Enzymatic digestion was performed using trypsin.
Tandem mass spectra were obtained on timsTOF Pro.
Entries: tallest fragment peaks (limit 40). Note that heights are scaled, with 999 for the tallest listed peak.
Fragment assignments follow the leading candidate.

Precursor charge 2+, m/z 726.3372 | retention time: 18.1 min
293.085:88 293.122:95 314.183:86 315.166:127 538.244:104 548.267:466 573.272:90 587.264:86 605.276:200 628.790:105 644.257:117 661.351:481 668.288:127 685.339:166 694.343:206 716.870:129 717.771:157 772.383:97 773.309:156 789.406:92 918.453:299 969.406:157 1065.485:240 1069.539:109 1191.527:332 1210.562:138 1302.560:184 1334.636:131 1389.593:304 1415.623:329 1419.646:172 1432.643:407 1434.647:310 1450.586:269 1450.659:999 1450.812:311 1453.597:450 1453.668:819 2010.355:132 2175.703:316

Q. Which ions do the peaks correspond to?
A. {"548.267": "y5", "661.351": "y6 +I", "789.406": "y7 +Q", "918.453": "y8 +E", "1065.485": "y9 +M[Oxidation]", "605.276": "y11²⁺ +GS", "314.183": "y3-H2O", "315.166": "y3-NH3", "772.383": "y7-NH3", "1191.527": "y11-H2O", "573.272": "y11-CH4SO²⁺", "773.309": "b7-H2O", "694.343": "precursor-CH4SO²⁺"}

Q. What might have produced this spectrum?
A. LEGSM[Oxidation]EQITDQGK (confidence 0.99)

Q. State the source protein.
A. Vitellogenin domain-containing protein (GSONMT00068102001, A0A060W7E7, Oncorhynchus mykiss), residues 3014 to 3026.